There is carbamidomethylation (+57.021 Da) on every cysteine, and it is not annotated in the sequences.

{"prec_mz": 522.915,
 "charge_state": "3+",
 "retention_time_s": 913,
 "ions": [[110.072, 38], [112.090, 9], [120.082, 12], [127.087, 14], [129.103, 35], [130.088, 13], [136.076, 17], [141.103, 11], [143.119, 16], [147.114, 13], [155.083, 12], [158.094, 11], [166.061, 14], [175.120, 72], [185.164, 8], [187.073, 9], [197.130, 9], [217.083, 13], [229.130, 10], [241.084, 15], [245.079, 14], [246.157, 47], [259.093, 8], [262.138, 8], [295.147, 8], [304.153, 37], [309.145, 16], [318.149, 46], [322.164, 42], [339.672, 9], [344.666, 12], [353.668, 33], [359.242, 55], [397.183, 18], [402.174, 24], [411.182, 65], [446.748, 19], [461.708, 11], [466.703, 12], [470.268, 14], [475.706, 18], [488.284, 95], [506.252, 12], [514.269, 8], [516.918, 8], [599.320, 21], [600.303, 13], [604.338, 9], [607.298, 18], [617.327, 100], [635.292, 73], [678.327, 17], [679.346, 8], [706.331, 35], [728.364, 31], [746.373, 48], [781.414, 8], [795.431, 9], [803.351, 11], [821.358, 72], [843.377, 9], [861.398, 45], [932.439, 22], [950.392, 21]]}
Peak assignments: 110.072 (immonium H); 158.094 (y_1-NH3); 166.061 (b_1); 175.120 (y_1); 187.073 (int(AD)); 217.083 (int(SE)); 229.130 (y_2-NH3); 241.084 (int(EE-H2O)); 245.079 (int(DE)); 246.157 (y_2); 259.093 (int(EE)); 304.153 (b_2-H2O); 309.145 (b_5-H2O²⁺); 318.149 (b_5²⁺); 322.164 (b_2); 344.666 (b_6-H2O²⁺); 353.668 (b_6²⁺); 359.242 (y_3); 402.174 (b_7-H2O²⁺); 411.182 (b_7²⁺); 466.703 (b_8-H2O²⁺); 470.268 (y_4-H2O); 475.706 (b_8²⁺); 488.284 (y_4); 506.252 (b_4); 599.320 (y_5-H2O); 600.303 (y_5-NH3); 607.298 (a_5); 617.327 (y_5); 635.292 (b_5); 706.331 (b_6); 728.364 (y_6-H2O); 746.373 (y_6); 803.351 (b_7-H2O); 821.358 (b_7); 861.398 (y_7); 932.439 (y_8); 950.392 (b_8)
Assignment: (fo)-HRPSEADEEELAR
Reliability: 90%
Explained intensity: 79% | Cleavages seen: 11 of 12 | Protein: AP-3 complex subunit delta-1 (AP3D1, O14617) | Taxon: Homo sapiens | Observed mass: 1565.723 Da | Stretches of unproven order: P3-S4

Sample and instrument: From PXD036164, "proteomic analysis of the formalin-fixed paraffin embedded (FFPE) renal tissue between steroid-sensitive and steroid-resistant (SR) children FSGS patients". The biological source of the sample is Homo sapiens. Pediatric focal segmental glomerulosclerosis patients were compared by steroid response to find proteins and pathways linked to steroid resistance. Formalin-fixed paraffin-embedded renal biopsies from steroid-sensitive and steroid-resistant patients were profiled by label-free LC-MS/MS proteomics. Sample details: material: kidney biopsy, formalin-fixed paraffin-embedded; clinical group: focal segmental glomerulosclerosis (children). Enzyme: trypsin. Precursors were fragmented using HCD; instrument: Q Exactive HF.